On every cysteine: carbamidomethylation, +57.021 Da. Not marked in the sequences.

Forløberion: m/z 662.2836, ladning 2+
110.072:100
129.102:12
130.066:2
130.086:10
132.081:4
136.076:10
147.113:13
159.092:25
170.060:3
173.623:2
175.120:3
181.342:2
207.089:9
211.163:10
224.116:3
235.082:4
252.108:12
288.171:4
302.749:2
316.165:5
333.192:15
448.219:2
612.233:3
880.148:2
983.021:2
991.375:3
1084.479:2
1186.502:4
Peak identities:
ion	m/z
immonium H	110.072
immonium W	159.092
y2	333.192
y1	147.113
y1-H2O	129.102
b2	252.108
y1-NH3	130.086
immonium Y	136.076
y2-NH3	316.165
b2-NH3	235.082
y10	1186.502
b9	991.375
b6	612.233
a2	224.116
y3	448.219
Peptide matches:
* HNSDASYTDWK, 0.99
Modified residues: none; Calculated monoisotopic mass: 1322.5527 Da; Intensity explained: 82%; Cleavages seen: 6 of 10; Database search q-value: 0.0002; Observed mass: 1322.553 Da; Order taken from the database: S3-S6, Y7-T8

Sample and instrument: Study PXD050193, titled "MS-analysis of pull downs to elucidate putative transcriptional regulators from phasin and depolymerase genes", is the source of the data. Sample origin: Cupriavidus necator H16. Recorded for this sample: strain: Re2058/pCB113 (derived from H16); material: promoter pull-down eluate from crude protein extract; medium: mineral salts medium with canola oil and urea; treatment: promoter DNA pull-down. Digest: trypsin. Mass spectrometer: Q Exactive HF. Fragment peaks have been charge-reduced to 1+ wherever their charge could be determined.